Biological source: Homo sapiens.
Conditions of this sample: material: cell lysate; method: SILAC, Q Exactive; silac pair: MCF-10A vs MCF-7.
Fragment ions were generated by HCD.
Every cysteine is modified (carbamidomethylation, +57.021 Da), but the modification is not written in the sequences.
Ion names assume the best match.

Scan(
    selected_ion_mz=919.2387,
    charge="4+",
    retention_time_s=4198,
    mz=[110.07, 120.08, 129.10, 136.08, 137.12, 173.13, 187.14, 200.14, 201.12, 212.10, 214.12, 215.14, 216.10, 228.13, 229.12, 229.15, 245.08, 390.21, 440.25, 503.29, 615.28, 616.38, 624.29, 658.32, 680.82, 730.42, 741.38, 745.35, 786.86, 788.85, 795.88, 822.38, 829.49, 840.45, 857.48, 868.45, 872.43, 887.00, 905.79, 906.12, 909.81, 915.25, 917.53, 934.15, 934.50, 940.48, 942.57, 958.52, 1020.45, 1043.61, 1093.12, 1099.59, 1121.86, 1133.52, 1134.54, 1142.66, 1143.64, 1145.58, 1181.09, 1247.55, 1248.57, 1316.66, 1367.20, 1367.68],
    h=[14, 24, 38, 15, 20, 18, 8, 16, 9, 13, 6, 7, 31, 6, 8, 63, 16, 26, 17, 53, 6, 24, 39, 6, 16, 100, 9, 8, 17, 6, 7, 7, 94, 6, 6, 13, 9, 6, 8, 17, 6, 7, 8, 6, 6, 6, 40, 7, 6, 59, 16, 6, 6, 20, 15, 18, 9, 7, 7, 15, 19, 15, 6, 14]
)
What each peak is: y3 390.21, y4 503.29, y5 616.38, y6 730.42, y7 829.49, y8 942.57, y9 1043.61, y20++ 1093.12, b2 216.10, b10 1133.52, b11 1247.55, b11++ 624.29, b12++ 680.82, b13++ 745.35, b14++ 795.88, b11-H2O++ 615.28, b14-H2O++ 786.86, b15-H2O++ 822.38, int(VT-CO) 173.13, int(TI-CO) 187.14, int(LN-CO) 200.14, int(VT) 201.12, int(VN) 214.12, int(TI) 215.14, int(LN) 228.13, int(EV) 229.12, int(DE) 245.08, immonium F 120.08
Proposed sequence: TNFDAERDALNIETAIKTKGVDEVTIVNILTNR
Confidence: 0.90
Molecular formula: C158H265N45O55 | Mass error: -1.8 ppm | Explained intensity: 61% | Backbone bonds with an ion: 13 of 32 | From protein: Annexin A2 (ANXA2, P07355) | Protein positions: 31-63 | Observed mass: 3672.926 Da